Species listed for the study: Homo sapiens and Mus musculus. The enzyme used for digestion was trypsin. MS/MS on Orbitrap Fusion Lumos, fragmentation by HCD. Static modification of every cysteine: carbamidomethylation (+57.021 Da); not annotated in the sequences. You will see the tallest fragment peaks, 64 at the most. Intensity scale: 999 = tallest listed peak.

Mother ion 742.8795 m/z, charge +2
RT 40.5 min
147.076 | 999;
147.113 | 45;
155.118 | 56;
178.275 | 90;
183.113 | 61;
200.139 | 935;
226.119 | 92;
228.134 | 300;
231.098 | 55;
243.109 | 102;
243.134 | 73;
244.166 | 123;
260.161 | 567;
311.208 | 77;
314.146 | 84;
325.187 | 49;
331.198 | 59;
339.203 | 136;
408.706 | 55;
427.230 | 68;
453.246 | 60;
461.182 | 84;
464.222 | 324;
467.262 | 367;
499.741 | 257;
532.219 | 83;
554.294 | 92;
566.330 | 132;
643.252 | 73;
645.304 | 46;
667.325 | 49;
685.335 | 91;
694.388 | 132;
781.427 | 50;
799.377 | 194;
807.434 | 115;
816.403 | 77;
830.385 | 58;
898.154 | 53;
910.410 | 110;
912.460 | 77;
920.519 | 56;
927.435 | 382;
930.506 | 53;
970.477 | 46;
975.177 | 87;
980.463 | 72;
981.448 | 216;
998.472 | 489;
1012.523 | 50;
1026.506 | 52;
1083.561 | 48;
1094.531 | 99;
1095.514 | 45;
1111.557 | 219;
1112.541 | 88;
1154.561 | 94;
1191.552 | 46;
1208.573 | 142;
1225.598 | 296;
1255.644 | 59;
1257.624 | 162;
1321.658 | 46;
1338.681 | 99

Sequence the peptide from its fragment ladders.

For the precursor at m/z 742.8795 in charge state 2+, the neutral mass is 1483.744 Da.

y-ion series, C-terminus onward, starting at 19.018 (water plus a proton):
y1 147.076: +128.058 = Q
y2 260.161: +113.085 = L/I
y3 331.198: +71.037 = A
y ion 1257.624: +926.426 = residues left unassigned
Subtract the last y ion from the whole peptide (MH+): 227.13 = maybe A + R, or L/I + N, or Q + V; order not shown

Reading the b ions from the N-terminus, with a proton (1.007) as the start:
b2 228.134: +227.127 = maybe A + R, or L/I + N, or Q + V; order not shown
b3 325.187: +97.053 = P
b ion 453.246: +128.059 = maybe Q, or A + G; order not shown
b ion 566.330: +113.084 = L/I
b ion 694.388: +128.058 = Q
b ion 781.427: +87.039 = S
b ion 912.460: +131.033 = M
b ion 1026.506: +114.046 = N
b ion 1154.561: +128.055 = Q
b ion 1225.598: +71.037 = A
b ion 1338.681: +113.083 = L/I
Delta (MH+ - H2O - last b): 128.06 = Q

Sequence with mass gaps: [227.127 Da]P[128.059 Da]LQSMNQALQ. L = Leu or Ile.

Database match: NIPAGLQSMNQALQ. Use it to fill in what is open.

227.127 = NI (calculated 227.127)
128.059 = AG (calculated 128.059)
The whole peptide comes to 1483.745 Da, against 1483.744 measured.

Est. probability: 99%
Peak identities:
* 147.076 = y1
* 200.139 = a2
* 226.119 = PAG internal
* 228.134 = b2
* 243.109 = NQ internal
* 243.134 = y2-NH3
* 260.161 = y2
* 314.146 = NQA internal
* 325.187 = b3
* 331.198 = y3
* 339.203 = IPAG internal
* 427.230 = NQAL internal
* 453.246 = b5
* 461.182 = QSMN internal
* 467.262 = PAGLQ internal
* 554.294 = PAGLQS internal
* 566.330 = b6
* 694.388 = b7
* 781.427 = b8
* 912.460 = b9
* 1026.506 = b10
* 1154.561 = b11
* 1208.573 = b12-NH3
* 1225.598 = b12
* 1257.624 = y12
* 1321.658 = b13-NH3
* 1338.681 = b13